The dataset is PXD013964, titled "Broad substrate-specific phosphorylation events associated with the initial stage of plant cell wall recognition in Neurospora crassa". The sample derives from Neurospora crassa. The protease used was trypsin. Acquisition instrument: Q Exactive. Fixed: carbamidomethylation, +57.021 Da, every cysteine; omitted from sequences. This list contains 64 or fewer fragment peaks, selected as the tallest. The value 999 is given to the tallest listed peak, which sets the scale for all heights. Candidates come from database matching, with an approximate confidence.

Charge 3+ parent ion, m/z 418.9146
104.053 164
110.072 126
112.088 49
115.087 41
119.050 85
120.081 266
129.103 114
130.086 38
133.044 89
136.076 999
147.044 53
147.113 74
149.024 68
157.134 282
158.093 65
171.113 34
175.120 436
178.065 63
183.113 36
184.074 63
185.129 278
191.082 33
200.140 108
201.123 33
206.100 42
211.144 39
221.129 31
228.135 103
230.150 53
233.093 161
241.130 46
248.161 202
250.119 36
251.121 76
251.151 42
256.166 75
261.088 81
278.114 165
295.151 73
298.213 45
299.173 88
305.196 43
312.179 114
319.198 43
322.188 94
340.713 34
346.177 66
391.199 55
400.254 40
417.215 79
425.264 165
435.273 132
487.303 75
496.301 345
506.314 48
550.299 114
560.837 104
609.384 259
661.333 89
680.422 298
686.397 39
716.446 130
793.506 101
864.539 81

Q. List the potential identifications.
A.
* YNLALALALHR - 99%

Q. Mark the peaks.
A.
- imm H, 110.072
- imm R-NH3, 112.088
- imm Y, 136.076
- int LA-CO, 157.134
- y1-NH3, 158.093
- y1, 175.120
- int LA, 185.129
- int NL-CO, 200.140
- int NL, 228.135
- a2, 250.119
- int LH, 251.151
- int ALA, 256.166
- b2-NH3, 261.088
- b2, 278.114
- y2-NH3, 295.151
- int LAL, 298.213
- int NLA, 299.173
- y5++, 305.196
- y2, 312.179
- int ALH, 322.188
- y6++, 340.713
- b3, 391.199
- y3, 425.264
- int LALH, 435.273
- y4, 496.301
- y5, 609.384
- y6, 680.422
- y7, 793.506
- y8, 864.539